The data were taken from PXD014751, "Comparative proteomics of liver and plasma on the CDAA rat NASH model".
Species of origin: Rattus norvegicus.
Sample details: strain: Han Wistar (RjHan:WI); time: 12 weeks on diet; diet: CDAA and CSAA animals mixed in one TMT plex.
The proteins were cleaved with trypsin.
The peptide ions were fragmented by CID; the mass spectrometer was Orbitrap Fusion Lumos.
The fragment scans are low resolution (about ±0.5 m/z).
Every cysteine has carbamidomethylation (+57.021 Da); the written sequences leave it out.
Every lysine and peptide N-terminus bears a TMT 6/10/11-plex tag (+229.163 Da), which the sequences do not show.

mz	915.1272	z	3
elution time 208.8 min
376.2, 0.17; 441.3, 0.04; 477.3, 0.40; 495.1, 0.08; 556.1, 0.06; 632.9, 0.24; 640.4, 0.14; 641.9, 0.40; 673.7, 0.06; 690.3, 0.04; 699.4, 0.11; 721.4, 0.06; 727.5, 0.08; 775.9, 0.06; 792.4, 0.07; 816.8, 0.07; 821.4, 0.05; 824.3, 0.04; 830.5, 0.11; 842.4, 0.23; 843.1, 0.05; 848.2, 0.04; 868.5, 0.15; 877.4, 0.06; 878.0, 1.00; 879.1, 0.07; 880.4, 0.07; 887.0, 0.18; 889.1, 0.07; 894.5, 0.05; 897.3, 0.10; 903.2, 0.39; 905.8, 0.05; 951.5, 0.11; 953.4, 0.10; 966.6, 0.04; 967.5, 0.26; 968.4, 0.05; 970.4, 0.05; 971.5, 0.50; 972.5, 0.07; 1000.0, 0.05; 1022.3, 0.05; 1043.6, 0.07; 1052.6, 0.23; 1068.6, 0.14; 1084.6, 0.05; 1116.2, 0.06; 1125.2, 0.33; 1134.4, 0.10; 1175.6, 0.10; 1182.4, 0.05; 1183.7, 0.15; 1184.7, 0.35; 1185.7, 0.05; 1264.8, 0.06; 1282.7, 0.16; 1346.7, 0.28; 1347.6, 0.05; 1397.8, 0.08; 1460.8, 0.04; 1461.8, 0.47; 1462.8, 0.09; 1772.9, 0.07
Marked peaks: {"376.2": "y1", "477.3": "y2", "640.4": "y3", "727.5": "y4", "842.4": "y5", "971.5": "y6", "1282.7": "y9", "641.9": "y9++", "1397.8": "y10", "699.4": "y10++", "889.1": "y13++", "721.4": "b4", "868.5": "b5", "967.5": "b6", "1068.6": "b7", "1183.7": "b8", "1346.7": "b9", "1461.8": "b10", "830.5": "b12++", "1772.9": "b13", "887.0": "b13++", "951.5": "b14++", "1052.6": "b16++", "1134.4": "b17++", "1184.7": "b18++", "953.4": "y6-H2O", "1264.8": "y9-H2O", "632.9": "y9-H2O++", "690.3": "y10-H2O++", "821.4": "b12-H2O++", "878.0": "b13-H2O++", "1000.0": "b15-H2O++", "1043.6": "b16-H2O++", "1125.2": "b17-H2O++", "1175.6": "b18-H2O++", "968.4": "b6 M+1", "972.5": "y6 M+1", "1347.6": "b9 M+1", "1462.8": "b10 M+1"}
Matches:
#1 IQSYFVTDYDPTIEDSYTK | 99%
Mods: only the fixed ones | Calculated mass: 2742.3682 Da | Precursor mass error: -3.1 ppm | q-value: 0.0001 | Measured neutral mass: 2742.360 Da | Stretches of unproven order: I1-Y4, P11-T12